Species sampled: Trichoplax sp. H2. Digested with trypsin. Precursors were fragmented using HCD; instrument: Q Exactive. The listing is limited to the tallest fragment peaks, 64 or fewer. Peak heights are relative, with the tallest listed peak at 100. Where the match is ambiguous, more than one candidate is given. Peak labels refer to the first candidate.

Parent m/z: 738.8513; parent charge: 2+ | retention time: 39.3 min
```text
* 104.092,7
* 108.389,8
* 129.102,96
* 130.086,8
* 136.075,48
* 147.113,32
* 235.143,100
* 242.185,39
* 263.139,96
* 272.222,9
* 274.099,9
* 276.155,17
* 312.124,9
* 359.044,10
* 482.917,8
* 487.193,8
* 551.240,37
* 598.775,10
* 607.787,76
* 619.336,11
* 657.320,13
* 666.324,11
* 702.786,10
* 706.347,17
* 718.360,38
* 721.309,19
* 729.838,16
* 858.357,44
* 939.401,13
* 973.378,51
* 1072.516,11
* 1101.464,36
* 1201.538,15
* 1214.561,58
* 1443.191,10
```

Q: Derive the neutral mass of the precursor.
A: Evaluating 2 × (m/z − 1.00728) gives 1475.688 Da.

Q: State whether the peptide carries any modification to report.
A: No modifications to list.

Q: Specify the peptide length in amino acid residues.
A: A total of 12 residues.

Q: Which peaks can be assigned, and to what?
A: y1-H2O 129.102 | y1-NH3 130.086 | imm(Y) 136.075 | y1 147.113 | a2 235.143 | internal-LK 242.185 | b2 263.139 | y2 276.155 | y8 2+ 487.193 | y9 2+ 551.240 | y10-H2O 2+ 598.775 | y10 2+ 607.787 | b5 619.336 | y11 2+ 657.320 | y6 721.309 | precursor-H2O 2+ 729.838 | y7 858.357 | y8 973.378 | b9 1072.516 | y9 1101.464 | b10 1201.538 | y10 1214.561

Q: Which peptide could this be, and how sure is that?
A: YVLKDHSNDEEK [99%]

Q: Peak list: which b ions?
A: b2, b5, b9 and b10.